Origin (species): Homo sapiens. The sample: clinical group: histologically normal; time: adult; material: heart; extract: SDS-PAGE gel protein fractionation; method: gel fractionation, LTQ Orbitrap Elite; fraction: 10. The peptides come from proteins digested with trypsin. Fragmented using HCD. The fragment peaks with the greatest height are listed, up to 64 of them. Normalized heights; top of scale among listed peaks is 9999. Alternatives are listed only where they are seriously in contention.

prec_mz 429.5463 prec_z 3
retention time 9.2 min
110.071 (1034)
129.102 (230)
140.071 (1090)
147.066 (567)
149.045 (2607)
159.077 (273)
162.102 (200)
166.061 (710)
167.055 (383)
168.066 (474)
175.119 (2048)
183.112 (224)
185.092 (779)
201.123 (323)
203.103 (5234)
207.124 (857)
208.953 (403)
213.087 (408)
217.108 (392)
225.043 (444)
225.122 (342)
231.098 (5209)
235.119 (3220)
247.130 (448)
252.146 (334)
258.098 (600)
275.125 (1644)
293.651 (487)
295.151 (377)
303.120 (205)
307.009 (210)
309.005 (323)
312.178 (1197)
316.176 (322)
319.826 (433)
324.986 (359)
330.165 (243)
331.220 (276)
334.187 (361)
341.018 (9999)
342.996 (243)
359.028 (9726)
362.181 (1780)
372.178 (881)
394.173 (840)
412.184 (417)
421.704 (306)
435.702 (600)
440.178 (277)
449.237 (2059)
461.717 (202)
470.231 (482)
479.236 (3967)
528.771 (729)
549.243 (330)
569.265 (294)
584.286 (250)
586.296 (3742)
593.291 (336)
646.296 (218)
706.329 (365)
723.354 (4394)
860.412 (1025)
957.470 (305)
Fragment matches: 175.119 is y1, 312.178 is y2, 449.237 is y3, 225.122 is y3^2+, 586.296 is y4, 293.651 is y4^2+, 723.354 is y5, 362.181 is y5^2+, 860.412 is y6, 957.470 is y7, 479.236 is y7^2+, 319.826 is y7^3+, 528.771 is y8^2+, 593.291 is y9^2+, 231.098 is b2, 330.165 is b3, 295.151 is y2-17, 569.265 is y4-17, 706.329 is y5-17, 584.286 is y9-18^2+, 213.087 is b2-18, 203.103 is a2, 207.124 is internal-PH-28, 235.119 is internal-PH, 247.130 is internal-HH-28, 275.125 is internal-HH, 334.187 is internal-VPH, 372.178 is internal-PHH, 412.184 is internal-HHH, 549.243 is internal-HHHH, 646.296 is internal-PHHHH, 110.071 is imm(H)
Possible identities:
1. TEVPHHHHHR - very high
Mods: none
Calculated mass: 1285.6177 Da
Precursor error: -0.5 ppm
Share of listed intensity explained: 56%
Species: Homo sapiens
Measured neutral mass: 1285.617 Da
Residues the ladder does not order: none